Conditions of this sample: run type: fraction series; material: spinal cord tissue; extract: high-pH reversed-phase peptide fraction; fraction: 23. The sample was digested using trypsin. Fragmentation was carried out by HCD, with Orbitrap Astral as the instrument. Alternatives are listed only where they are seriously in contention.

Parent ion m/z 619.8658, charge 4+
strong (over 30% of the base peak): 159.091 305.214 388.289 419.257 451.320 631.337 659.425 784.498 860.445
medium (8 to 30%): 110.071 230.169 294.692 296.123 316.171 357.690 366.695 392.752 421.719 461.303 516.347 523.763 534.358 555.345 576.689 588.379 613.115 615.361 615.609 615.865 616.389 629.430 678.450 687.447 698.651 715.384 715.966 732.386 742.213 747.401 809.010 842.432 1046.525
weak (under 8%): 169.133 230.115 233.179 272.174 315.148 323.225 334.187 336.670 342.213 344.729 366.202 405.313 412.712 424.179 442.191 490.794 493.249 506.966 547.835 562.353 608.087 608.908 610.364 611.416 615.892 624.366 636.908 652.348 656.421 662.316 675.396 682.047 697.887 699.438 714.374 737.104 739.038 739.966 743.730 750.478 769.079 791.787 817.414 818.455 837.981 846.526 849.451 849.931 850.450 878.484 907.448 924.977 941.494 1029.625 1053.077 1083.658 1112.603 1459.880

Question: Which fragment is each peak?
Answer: y1 = 451.32; y2 = 588.38; y2++ = 294.69; y3 = 687.45; y4 = 784.50; y4++ = 392.75; y5++ = 608.91; y6++ = 659.43; y7++ = 715.97; y8++ = 809.01; b1 = 419.26; b3 = 631.34; b4 = 732.39; b5 = 860.45; b6 = 1046.53; b4-H2O = 714.37; b5-H2O = 842.43; b9-H2O++ = 837.98; precursor-H2O++++ = 615.36; precursor-NH3++++ = 615.61; int. TQ = 230.12; int. PVH = 334.19; int. PDTQ = 442.19; int. TK(tmtpro)-H2O = 516.35; int. TK(tmtpro) = 534.36; int. K(tmtpro)PV = 629.43; H immonium = 110.07; W immonium = 159.09; tag ion = 305.21; precursor-NH3++++ isotope = 615.87

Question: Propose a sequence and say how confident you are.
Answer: (tmtpro)-NPDTQWITK(tmtpro)PVHK(tmtpro) (99%)

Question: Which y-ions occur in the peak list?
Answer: y1, y2, y3, y4, y5, y6, y7 and y8.

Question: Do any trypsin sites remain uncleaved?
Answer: No missed cleavages.

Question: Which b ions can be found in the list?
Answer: b1, b3, b4, b5 and b6.